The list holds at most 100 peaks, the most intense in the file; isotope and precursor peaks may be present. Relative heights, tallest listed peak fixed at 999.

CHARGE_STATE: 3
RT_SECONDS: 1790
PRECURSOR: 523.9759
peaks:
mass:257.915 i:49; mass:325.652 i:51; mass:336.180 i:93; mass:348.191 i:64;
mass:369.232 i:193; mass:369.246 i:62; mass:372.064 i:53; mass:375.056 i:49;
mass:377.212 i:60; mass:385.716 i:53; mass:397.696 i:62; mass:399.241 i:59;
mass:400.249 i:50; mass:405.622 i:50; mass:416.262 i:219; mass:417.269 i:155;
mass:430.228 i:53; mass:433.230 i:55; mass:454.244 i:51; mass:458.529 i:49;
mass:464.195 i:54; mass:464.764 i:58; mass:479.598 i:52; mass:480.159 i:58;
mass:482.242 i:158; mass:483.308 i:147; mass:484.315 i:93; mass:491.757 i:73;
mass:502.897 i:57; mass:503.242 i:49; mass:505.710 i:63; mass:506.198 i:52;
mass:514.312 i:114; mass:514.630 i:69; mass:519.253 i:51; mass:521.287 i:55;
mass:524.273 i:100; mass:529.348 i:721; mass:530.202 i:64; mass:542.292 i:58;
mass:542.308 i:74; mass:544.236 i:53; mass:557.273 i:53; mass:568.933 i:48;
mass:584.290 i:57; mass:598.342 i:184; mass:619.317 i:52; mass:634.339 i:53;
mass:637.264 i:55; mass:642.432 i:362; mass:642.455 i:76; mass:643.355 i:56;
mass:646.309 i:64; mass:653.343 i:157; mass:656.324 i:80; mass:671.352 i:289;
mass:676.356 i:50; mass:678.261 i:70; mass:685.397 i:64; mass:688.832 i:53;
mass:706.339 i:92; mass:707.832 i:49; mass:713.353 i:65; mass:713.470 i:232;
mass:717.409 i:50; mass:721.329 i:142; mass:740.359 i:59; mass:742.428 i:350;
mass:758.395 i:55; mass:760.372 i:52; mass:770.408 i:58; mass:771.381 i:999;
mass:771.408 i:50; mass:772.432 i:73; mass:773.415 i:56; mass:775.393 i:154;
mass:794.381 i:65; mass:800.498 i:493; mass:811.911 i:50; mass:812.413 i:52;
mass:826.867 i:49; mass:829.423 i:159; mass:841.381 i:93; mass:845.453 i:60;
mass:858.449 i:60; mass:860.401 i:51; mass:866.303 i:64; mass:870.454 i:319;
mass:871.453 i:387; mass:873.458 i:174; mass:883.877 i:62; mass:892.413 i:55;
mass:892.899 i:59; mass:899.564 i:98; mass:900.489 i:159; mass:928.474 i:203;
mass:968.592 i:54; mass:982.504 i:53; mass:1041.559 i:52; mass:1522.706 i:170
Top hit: RKQEEVSAIIIQR
Probability: 0.99
Formula: C67H120N22O21
Calculated monoisotopic mass: 1568.8998 Da
Explained intensity: 32%
Bond coverage: 8 of 12
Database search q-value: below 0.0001
Protein match: Sodium channel protein type 2 subunit alpha (SCN2A, Q99250)
Species: Homo sapiens
Measured neutral mass: 1568.906 Da
Stretches of unproven order: R1-K2, Q3-E4, I11-R13
Labelled peaks: b5²⁺ = 336.180; b6²⁺ = 385.716; y3-NH3 = 399.241; y3 = 416.262; a4 = 514.312; b9²⁺ = 521.287; y4 = 529.348; b4 = 542.308; y5 = 642.432; y11²⁺ = 643.355; b5-H2O = 653.343; b5 = 671.352; y6 = 713.470; b6 = 770.408; b6 isotope = 771.408; y7 = 800.498; y8 = 899.564; a8 = 900.489; b8 = 928.474; b9 = 1041.559

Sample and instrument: The material is from Homo sapiens. The sample: material: cerebral cortex; clinical group: chronic traumatic encephalopathy; extract: sarkosyl-insoluble fraction. The protein sample was treated with trypsin for digestion. Instrument of acquisition: timsTOF Pro.